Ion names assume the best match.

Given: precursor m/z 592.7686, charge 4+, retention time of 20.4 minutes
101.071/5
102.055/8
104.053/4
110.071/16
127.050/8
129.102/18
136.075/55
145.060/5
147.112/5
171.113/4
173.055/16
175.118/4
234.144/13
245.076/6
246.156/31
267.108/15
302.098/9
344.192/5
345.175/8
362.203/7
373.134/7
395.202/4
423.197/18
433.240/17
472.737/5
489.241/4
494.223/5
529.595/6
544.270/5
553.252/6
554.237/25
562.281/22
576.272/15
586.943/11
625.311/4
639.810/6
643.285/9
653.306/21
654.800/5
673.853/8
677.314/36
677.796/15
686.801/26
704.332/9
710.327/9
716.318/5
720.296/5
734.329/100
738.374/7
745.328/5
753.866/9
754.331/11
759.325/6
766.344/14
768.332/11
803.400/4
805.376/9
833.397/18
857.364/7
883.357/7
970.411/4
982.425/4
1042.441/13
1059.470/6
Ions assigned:
101.071: imm(Q)
102.055: imm(E)
104.053: imm(M)
110.071: imm(H)
129.102: y1-H2O
136.075: imm(Y)
145.060: int(GD-CO)
147.112: y1
173.055: int(GD)
234.144: y2
245.076: int(DE)
267.108: b2
302.098: int(GDE)
344.192: y3-H2O
345.175: y3-NH3
362.203: y3
373.134: int(GDEA)
395.202: a4
423.197: b4
433.240: y4
494.223: int(KDSY)
544.270: y5-H2O
554.237: b5
562.281: y5
625.311: a6
643.285: b12++
653.306: b6
654.800: y12-H2O++
677.314: y6
677.796: b13-H2O++
686.801: b13++
710.327: b7
716.318: y7-H2O
734.329: y7
759.325: b14-H2O++
768.332: b14++
833.397: y8
857.364: b8
1042.441: b10
Ranked matches:
  HQ[+0.9840]GVMVGM[+15.9949]GQKDSYVGDEAQSK (confidence 98%)
Modifications: deamidation on Q2 and oxidation on M8
Calculated monoisotopic mass: 2367.0471 Da
Error: -0.8 ppm
Share of listed intensity explained: 74%
Bond coverage: 17 of 21
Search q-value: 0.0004
Order not shown by the fragments: H1-Q2, G3-V4, G9-Q10, K11-D12

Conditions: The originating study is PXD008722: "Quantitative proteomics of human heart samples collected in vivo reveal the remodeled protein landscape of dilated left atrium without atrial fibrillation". Derived from Homo sapiens. Recorded for this sample: material: right atrium biopsy; clinical group: mitral valve regurgitation; fraction: 3. The digestion used trypsin. Instrument: Q Exactive; fragmentation: HCD.